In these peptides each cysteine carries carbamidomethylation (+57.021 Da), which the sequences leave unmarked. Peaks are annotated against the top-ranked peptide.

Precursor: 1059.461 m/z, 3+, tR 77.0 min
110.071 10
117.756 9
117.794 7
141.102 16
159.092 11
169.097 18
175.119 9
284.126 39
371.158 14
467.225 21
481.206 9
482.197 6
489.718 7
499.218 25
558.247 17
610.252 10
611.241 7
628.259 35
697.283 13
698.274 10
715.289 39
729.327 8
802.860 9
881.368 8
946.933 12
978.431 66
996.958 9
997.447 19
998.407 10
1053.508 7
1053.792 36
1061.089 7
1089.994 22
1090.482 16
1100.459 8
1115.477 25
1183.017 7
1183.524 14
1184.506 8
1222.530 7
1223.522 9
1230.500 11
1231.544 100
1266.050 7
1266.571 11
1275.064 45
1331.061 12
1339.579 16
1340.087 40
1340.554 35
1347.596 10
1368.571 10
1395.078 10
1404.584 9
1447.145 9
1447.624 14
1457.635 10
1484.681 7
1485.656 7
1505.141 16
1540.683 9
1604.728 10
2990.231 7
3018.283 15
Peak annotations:
mz,ion
110.071,imm H
141.102,a2
159.092,imm W
169.097,b2
175.119,y1
284.126,b3
371.158,b4
467.225,y3
481.206,b5-H2O
482.197,b5-NH3
489.718,y9 2+
499.218,b5
558.247,y10 2+
610.252,b6-H2O
611.241,b6-NH3
628.259,b6
697.283,b7-H2O
698.274,b7-NH3
715.289,b7
729.327,y13 2+
802.860,y14 2+
881.368,y8
978.431,y9
996.958,y17 2+
998.407,b10
1053.792,parent-NH3 3+
1089.994,y18 2+
1115.477,y10
1183.017,y20 2+
1183.524,y20 2+ 13C
1184.506,b11
1222.530,y21-H2O 2+
1230.500,y11
1231.544,y21 2+
1266.050,y22-H2O 2+
1275.064,y22 2+
1331.061,y23-NH3 2+
1339.579,y23 2+
1340.087,y23 2+ 13C
1368.571,b13-H2O
1395.078,y24-NH3 2+
1447.145,y25 2+
1457.635,y13
1604.728,y14
2990.231,y26-H2O
Leading candidate: PADSQESPGEWTTWFNIDHPGGQGDYER 99%
Explained intensity: 79% | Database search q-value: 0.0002 | Organism: Mus musculus | Residues the ladder does not order: P1-A2, G9-E10, T12-W14, N16-I17, G21-D25, Y26-E27

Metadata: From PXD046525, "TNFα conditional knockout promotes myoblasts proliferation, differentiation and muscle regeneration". This one is from Mus musculus. The sample: material: primary myoblasts; genotype: floxed control (Tnf flox); time: 2 days differentiation; extract: cytoplasmic protein fraction. The digestion used trypsin. The peptide ions were fragmented by HCD; the mass spectrometer was Orbitrap Exploris 480.